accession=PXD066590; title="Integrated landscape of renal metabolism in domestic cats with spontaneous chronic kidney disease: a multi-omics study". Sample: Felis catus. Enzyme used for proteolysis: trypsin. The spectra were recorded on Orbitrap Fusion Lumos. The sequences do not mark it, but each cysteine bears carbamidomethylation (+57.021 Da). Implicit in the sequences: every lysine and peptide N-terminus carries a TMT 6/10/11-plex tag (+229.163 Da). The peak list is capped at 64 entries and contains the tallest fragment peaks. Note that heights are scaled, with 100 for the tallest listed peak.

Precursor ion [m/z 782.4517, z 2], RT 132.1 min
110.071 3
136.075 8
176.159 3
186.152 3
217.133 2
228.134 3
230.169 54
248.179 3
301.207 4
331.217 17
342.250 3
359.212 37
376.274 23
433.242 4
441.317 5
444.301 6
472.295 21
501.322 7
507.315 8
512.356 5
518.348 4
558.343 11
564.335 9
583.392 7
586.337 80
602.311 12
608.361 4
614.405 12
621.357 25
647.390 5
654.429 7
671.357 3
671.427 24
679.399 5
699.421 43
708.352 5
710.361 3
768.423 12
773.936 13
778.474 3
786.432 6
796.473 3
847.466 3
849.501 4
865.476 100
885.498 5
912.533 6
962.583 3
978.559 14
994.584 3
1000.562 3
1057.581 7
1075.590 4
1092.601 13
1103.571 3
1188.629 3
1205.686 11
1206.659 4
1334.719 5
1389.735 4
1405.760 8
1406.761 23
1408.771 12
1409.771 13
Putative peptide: ELNLPFGGMK
Confidence: secure
Other contenders: n/a
Chemical formula: C66[13C]8H120N14[15N]2O18S; Calculated mass: 1562.8896 Da; Explained intensity: 71%; Cleavages seen: 9 of 9; Organism: Felis catus; Measured neutral mass: 1562.889 Da
Assignments: internal-LN 228.134; whole tag 230.169; a1 331.217; b1 359.212; y1 376.274; y6(2+) 433.242; a2 444.301; b2 472.295; y2 507.315; a3 558.343; y3 564.335; b3 586.337; y4 621.357; a4 671.427; b4 699.421; y5 768.423; precursor-NH3(2+) 773.936; b5 796.473; y6 865.476; y7 978.559; b7 1000.562; b8 1057.581; y8 1092.601; b9 1188.629; y9 1205.686